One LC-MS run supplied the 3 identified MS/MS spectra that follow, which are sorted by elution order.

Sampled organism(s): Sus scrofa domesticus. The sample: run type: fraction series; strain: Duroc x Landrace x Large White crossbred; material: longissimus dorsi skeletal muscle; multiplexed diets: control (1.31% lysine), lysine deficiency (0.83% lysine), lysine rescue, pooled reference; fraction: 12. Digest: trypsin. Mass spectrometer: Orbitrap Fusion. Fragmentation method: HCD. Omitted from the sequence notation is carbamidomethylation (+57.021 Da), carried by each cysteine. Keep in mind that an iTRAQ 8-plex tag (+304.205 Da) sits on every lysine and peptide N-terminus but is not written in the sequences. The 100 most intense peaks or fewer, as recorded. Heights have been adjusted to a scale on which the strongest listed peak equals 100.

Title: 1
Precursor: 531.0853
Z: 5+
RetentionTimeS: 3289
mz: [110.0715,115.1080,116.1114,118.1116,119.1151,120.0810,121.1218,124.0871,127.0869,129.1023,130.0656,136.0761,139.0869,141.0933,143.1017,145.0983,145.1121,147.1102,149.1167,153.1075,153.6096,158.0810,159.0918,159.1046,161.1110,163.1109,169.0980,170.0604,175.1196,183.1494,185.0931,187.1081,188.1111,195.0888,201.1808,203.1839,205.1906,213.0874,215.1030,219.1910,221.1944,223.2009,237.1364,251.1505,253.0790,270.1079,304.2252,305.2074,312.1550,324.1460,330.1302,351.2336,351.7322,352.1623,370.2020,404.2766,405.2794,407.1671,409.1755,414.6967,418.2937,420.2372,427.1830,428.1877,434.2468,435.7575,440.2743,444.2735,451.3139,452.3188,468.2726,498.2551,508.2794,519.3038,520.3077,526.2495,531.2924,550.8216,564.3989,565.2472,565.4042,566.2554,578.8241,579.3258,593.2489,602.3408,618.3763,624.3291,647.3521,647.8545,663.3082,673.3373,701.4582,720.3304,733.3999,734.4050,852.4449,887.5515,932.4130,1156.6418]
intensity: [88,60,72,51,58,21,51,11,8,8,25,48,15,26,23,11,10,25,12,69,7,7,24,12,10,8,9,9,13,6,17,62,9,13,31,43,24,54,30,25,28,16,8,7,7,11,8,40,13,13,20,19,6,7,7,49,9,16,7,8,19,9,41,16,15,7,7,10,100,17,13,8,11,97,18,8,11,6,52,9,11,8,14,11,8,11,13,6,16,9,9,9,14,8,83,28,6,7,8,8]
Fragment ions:
  451.31 y1
  564.40 y2
  701.46 y3
  351.23 y3++
  887.55 y4
  444.27 y4++
  1156.64 y7
  578.82 y7++
  647.35 y8++
  404.28 b1
  519.30 b2
  618.38 b3
  733.40 b4
  435.76 y4-NH3++
  852.44 y12-H2O++
  270.11 internal-GPD
  312.16 internal-DVP
  330.13 internal-DVD
  352.16 internal-DVH
  407.17 internal-HGPD
  427.18 internal-DVPD
  526.25 internal-PDVDV
  663.31 internal-PDVDVH
  110.07 imm H
  159.09 imm W
  115.11 reporter ion
  116.11 reporter ion
  118.11 reporter ion
  119.12 reporter ion
  121.12 reporter ion
  351.73 y3++ isotope
  405.28 b1 isotope
  428.19 internal-DVPD isotope
  452.32 y1 isotope
  520.31 b2 isotope
  565.40 y2 isotope
  579.33 y7++ isotope
  647.85 y8++ isotope
  734.41 b4 isotope
Putative peptide: VDVDVPDVDVHGPDWHLK via the M+1 peak - 0.99
Order not shown by the fragments: V5-V10, G12-D14

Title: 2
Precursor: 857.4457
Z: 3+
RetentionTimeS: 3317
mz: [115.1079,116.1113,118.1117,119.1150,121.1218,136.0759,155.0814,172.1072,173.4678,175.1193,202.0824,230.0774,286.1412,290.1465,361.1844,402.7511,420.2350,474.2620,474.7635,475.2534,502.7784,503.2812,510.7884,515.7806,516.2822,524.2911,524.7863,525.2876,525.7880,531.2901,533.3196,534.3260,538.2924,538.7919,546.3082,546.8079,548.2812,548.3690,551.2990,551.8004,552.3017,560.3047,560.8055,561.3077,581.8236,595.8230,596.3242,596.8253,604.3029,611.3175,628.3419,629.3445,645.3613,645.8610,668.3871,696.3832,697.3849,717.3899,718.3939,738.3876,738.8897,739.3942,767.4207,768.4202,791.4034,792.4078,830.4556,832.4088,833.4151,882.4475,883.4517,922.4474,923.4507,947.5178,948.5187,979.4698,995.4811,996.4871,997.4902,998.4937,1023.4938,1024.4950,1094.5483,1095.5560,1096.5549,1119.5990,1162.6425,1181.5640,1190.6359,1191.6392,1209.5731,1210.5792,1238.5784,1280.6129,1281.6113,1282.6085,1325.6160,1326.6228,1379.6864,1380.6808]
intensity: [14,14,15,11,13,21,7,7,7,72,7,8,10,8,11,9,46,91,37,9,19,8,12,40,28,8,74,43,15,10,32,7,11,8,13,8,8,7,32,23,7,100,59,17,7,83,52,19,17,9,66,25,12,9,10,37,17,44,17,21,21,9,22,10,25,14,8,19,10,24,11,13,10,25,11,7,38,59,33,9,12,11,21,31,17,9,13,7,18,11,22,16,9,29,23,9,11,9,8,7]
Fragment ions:
  175.12 y1
  290.15 y2
  604.30 y5
  717.39 y6
  832.41 y7
  995.48 y8
  1094.55 y9
  1209.57 y10
  1280.61 y11
  1379.69 y12
  947.52 b7
  474.26 b7++
  524.79 b8++
  1119.60 b9
  560.30 b9++
  1190.64 b10
  595.82 b10++
  645.36 b11++
  738.39 b13++
  515.78 b8-H2O++
  551.30 b9-H2O++
  1162.64 a10
  202.08 internal-SN
  286.14 internal-VAD
  136.08 imm Y
  115.11 reporter ion
  116.11 reporter ion
  118.11 reporter ion
  119.12 reporter ion
  121.12 reporter ion
  474.76 b7++ isotope
  516.28 b8-H2O++ isotope
  525.29 b8++ isotope
  525.79 b8++ 2nd isotope
  551.80 b9-H2O++ isotope
  552.30 b9-H2O++ 2nd isotope
  560.81 b9++ isotope
  561.31 b9++ 2nd isotope
  596.32 b10++ isotope
  596.83 b10++ 2nd isotope
  645.86 b11++ isotope
  718.39 y6 isotope
  738.89 b13++ isotope
  739.39 b13++ 2nd isotope
  833.42 y7 isotope
  948.52 b7 isotope
  996.49 y8 isotope
  997.49 y8 2nd isotope
  998.49 y8 3rd isotope
  1095.56 y9 isotope
  1096.55 y9 2nd isotope
  1191.64 b10 isotope
  1210.58 y10 isotope
  1281.61 y11 isotope
  1282.61 y11 2nd isotope
  1380.68 y12 isotope
Putative peptide: RGTGGVDTAAVADVYDISNIDR via the M+1 peak - 0.99
Order not shown by the fragments: R1-D7, S18-I20

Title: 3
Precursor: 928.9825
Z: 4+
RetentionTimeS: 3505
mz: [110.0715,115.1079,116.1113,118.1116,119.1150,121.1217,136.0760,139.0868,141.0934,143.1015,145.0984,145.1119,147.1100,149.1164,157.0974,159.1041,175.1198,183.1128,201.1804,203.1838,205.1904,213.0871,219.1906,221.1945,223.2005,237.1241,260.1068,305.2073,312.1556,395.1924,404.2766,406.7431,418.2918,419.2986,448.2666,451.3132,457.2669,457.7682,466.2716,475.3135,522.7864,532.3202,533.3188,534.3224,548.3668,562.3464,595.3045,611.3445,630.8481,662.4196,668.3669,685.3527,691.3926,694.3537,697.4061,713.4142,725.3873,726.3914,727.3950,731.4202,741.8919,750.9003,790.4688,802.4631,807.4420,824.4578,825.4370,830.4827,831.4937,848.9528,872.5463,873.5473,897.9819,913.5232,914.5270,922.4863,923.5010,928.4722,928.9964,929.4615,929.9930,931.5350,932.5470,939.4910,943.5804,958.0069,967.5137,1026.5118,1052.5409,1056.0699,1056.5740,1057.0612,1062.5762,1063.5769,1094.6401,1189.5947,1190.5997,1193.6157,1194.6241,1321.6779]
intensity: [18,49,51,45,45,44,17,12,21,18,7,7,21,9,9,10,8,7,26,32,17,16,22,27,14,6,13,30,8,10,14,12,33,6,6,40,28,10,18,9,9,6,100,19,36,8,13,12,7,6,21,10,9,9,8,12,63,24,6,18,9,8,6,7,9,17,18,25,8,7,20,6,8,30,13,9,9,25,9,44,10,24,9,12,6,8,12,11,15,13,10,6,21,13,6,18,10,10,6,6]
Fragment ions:
  451.31 y1
  611.34 y2
  668.37 y3
  725.39 y4
  824.46 y5
  939.49 y6
  1026.51 y7
  418.29 b1
  533.32 b2
  731.42 b4
  830.48 b5
  931.54 b6
  1062.58 b7
  1193.62 b8
  1321.68 b9
  1056.07 b13++
  713.41 b4-H2O
  913.52 b6-H2O
  157.10 internal-VG
  213.09 internal-DP
  260.11 internal-MQ
  312.16 internal-PDV
  562.35 internal-EK
  691.39 internal-EEK
  136.08 imm Y
  115.11 reporter ion
  116.11 reporter ion
  118.11 reporter ion
  119.12 reporter ion
  121.12 reporter ion
  419.30 b1 isotope
  534.32 b2 isotope
  726.39 y4 isotope
  727.40 y4 2nd isotope
  914.53 b6-H2O isotope
  1056.57 b13++ isotope
  1063.58 b7 isotope
  1194.62 b8 isotope
Putative peptide: IDPTVTMMQVEEKPDVTYSDVGGCK via the M+1 peak - 0.99
Order not shown by the fragments: P3-T4, V10-K13, P14-Y18